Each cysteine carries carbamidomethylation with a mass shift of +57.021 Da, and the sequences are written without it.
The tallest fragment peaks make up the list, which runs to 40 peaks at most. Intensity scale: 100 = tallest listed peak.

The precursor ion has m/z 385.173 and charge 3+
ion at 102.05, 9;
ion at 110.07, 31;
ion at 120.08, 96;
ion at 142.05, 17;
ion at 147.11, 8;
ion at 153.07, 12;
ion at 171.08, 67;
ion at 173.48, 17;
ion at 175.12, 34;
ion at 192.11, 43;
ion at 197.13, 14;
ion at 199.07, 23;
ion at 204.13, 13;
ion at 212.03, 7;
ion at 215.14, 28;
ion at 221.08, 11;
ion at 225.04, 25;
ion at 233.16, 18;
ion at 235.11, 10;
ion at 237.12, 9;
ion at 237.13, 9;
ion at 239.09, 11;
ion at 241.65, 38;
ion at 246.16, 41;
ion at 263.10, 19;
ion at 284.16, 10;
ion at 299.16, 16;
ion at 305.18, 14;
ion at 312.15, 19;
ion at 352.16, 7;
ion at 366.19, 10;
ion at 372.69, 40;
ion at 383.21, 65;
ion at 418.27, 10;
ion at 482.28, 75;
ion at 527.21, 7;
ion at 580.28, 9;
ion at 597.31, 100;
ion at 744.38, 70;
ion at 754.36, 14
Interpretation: S[+79.9663]EIFDVHAR
Certainty: 99%
Also possible: none
PTMs: phosphorylation on S1
Calculated monoisotopic mass: 1152.4965 Da
Share of listed intensity explained: 71%
Backbone bonds with an ion: 6 of 8
Taxon: Alicyclobacillus acidoterrestris
Neutral mass: 1152.497 Da
Peaks accounted for: 102.05 [imm. E], 110.07 [imm. H], 120.08 [imm. F], 175.12 [y1], 192.11 [y3++], 199.07 [b2-H3PO4], 235.11 [int(FD-CO)], 237.13 [int(VH)], 241.65 [y4++], 246.16 [y2], 263.10 [int(FD)], 299.16 [y5++], 312.15 [b3-H3PO4], 352.16 [int(DVH)], 366.19 [y3-NH3], 372.69 [y6++], 383.21 [y3], 482.28 [y4], 580.28 [y5-NH3], 597.31 [y5], 744.38 [y6]

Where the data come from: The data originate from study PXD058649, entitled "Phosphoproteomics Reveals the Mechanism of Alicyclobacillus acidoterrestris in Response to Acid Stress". In terms of species, the sample is from Alicyclobacillus acidoterrestris. Cells ground in liquid nitrogen, lysed in urea buffer, TCA precipitated, trypsin digested, reduced and alkylated; phosphopeptides enriched; LC-MS/MS on Q Exactive HF. Recorded for this sample: material: cells; medium: AAM medium. Proteins were digested with trypsin. The spectra come from Q Exactive HF, and fragmentation was by HCD.